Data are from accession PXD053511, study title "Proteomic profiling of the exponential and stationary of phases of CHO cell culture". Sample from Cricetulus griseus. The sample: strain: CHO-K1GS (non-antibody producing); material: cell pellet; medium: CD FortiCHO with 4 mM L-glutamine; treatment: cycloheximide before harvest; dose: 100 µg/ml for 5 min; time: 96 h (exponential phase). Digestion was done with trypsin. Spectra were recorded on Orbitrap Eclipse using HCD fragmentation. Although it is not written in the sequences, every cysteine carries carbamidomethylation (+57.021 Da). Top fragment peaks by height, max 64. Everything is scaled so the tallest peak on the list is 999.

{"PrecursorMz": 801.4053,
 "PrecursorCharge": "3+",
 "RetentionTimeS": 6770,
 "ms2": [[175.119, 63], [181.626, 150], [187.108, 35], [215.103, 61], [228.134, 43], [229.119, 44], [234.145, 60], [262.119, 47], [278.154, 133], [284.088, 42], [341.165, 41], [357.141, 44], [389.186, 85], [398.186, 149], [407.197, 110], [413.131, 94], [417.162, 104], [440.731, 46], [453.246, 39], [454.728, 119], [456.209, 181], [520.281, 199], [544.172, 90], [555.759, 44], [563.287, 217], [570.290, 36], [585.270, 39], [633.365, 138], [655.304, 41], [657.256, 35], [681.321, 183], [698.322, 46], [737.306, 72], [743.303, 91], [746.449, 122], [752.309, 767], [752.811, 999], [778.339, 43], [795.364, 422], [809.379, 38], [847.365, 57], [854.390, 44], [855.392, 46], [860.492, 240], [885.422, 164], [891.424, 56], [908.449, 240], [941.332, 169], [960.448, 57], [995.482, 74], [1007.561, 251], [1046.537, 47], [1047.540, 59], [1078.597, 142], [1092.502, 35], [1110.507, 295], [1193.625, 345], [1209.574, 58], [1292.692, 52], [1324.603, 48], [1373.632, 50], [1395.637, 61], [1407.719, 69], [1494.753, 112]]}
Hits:
* VPSGDPQNISDVDAFNLLLEMK (favoured, 65%)
* PVSGDPQNISDVDAFNLLLEMK (outside chance, 35%)
The peaks leave doubt about the order of one residue pair.
Marked peaks under the best match: 278.154 = y2; 407.197 = y3; 520.281 = y4; 633.365 = y5; 746.449 = y6; 860.492 = y7; 1007.561 = y8; 1078.597 = y9; 1193.625 = y10; 1292.692 = y11; 1407.719 = y12; 1494.753 = y13; 456.209 = b5; 681.321 = b7; 795.364 = b8; 908.449 = b9; 995.482 = b10; 1110.507 = b11; 1209.574 = b12; 1324.603 = b13; 1395.637 = b14; 389.186 = y3-H2O; 778.339 = b8-NH3; 891.424 = b9-NH3; 1092.502 = b11-H2O; 187.108 = internal DV-CO; 215.103 = internal DV; 228.134 = internal NI; 262.119 = internal FN; 357.141 = internal PSGD; 417.162 = internal SDVD; 453.246 = internal PQNI; 655.304 = internal PQNISD